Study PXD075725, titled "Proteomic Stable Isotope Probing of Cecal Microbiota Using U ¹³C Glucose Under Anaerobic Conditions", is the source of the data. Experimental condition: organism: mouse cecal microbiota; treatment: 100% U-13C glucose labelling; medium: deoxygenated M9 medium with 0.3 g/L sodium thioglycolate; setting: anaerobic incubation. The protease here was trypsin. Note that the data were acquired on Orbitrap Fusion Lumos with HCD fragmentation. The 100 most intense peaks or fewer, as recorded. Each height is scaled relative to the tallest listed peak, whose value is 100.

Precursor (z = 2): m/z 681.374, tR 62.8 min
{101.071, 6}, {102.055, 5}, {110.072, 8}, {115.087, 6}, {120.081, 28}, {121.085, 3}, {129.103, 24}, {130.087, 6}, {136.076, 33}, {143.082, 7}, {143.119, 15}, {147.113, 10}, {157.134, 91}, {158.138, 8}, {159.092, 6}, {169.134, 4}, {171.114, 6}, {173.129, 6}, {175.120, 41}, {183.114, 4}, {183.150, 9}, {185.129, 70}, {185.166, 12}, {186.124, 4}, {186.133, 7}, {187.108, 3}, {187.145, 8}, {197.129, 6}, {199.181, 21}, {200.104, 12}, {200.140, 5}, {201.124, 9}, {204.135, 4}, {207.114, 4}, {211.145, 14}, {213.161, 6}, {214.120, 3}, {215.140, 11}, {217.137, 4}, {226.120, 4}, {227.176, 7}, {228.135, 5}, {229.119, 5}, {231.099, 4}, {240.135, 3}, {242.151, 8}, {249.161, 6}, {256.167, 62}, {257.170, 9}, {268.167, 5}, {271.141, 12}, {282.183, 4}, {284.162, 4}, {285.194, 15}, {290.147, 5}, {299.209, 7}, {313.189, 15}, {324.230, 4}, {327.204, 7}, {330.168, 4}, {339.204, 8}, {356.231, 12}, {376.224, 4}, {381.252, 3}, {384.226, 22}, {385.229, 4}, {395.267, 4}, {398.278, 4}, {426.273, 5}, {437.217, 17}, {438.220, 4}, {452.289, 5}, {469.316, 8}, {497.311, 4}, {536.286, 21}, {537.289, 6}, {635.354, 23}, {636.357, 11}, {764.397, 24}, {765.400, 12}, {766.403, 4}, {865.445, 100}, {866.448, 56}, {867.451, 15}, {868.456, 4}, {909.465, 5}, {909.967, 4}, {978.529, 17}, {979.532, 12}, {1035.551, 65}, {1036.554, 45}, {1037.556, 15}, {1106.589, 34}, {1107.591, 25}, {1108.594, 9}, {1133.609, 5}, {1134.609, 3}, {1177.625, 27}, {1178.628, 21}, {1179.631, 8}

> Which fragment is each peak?
y1+ +R (175.120); y2+ +D (290.147); y3+ +F (437.217); y4+ +V (536.286); y5+ +V (635.354); y6+ +E (764.397); y7+ +T (865.445); y8+ +I (978.529); y9+ +G (1035.551); y10+ +A (1106.589); y11+ +A (1177.625); b2+ +AL (185.129); b3+ +A (256.167); b4+ +A (327.204); b5+ +G (384.226); b6+ +I (497.311); a2+ (157.134); a4+ (299.209); a5+ (356.231); a6+ (469.316); internal-AA-CO (115.087); internal-AA (143.082); internal-GI-CO (143.119); internal-GI (171.114); internal-IT-CO (187.145); internal-IT-H2O (197.129); internal-AAG (200.104); internal-EV-CO (201.124); internal-IT (215.140); internal-EV (229.119); internal-TE (231.099); internal-AGI (242.151); internal-LAAG (313.189); internal-TEV (330.168); imm. E (102.055); imm. F (120.081); imm. F 13C (121.085); a2+ 13C (158.138); b2+ 13C (186.133); b3+ 13C (257.170); b5+ 13C (385.229); y3+ 13C (438.220); y4+ 13C (537.289); y5+ 13C (636.357); y6+ 13C (765.400); y6+ 13C2 (766.403); y7+ 13C (866.448); y7+ 13C2 (867.451); y7+ 13C3 (868.456); y8+ 13C (979.532); y9+ 13C (1036.554); y9+ 13C2 (1037.556); y10+ 13C (1107.591); y10+ 13C2 (1108.594); y11+ 13C (1178.628); y11+ 13C2 (1179.631)

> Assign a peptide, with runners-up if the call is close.
ALAAGITEVVFDR
Estimated probability: 99%